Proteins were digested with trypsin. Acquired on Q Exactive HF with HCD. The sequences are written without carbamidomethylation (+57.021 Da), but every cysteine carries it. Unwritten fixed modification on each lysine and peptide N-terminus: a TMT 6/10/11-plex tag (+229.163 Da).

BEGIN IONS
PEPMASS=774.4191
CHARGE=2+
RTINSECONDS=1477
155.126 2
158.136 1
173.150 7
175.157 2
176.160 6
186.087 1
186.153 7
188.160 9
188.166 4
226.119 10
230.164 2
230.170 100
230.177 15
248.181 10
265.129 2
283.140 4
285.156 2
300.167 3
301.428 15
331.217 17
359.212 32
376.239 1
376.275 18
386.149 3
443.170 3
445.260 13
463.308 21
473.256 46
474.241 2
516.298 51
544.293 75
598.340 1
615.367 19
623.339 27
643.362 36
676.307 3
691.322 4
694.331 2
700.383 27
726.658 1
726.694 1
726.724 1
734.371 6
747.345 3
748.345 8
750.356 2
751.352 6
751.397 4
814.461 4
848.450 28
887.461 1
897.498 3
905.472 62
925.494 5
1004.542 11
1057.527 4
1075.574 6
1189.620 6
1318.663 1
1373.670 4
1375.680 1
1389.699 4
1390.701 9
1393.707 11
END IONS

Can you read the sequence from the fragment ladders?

The neutral mass is 1546.824 Da for the 2+ precursor at m/z 774.4191.

Take water plus a proton (19.018) as the start and read the y series from the C-terminus:
y1 376.275: +357.257 = K(+229.16)
y2 463.308: +87.033 = S
y3 623.339: +160.031 = C(+57.02)
y4 751.397: +128.058 = Q
y5 848.450: +97.053 = P
y6 905.472: +57.022 = G
y7 1004.542: +99.070 = V
y8 1075.574: +71.032 = A
y9 1189.620: +114.046 = N
From the final y ion to the full peptide (MH+): 358.21 = E with the terminal +229.16

b-ion ladder, read starting at the N-terminus, from a single proton (1.007):
b1 359.212: +358.205 = E with the terminal +229.16
b2 473.256: +114.044 = N
b3 544.293: +71.037 = A
b4 643.362: +99.069 = V
b5 700.383: +57.021 = G
b7 925.494: +225.111 = a gap (could be P + Q, in either order)
End of the b ladder to MH+ - H2O: 604.33 = a gap, not read here

The peptide assignment is ENAVGPQCSK, for which the calculated mass is 1546.818 Da.

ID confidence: 99%
What each peak is:
186.087 int(NA)
226.119 int(PQ)
230.170 whole tag
283.140 int(GPQ)
285.156 int(NAV)
331.217 a(1)
359.212 b(1)
376.275 y(1)
386.149 int(PQC)
443.170 int(GPQC)
445.260 a(2)
463.308 y(2)
473.256 b(2)
516.298 a(3)
544.293 b(3)
615.367 a(4)
623.339 y(3)
643.362 b(4)
700.383 b(5)
734.371 y(4)-NH3
751.397 y(4)
848.450 y(5)
887.461 y(6)-H2O
897.498 a(7)
905.472 y(6)
925.494 b(7)
1004.542 y(7)
1075.574 y(8)
1189.620 y(9)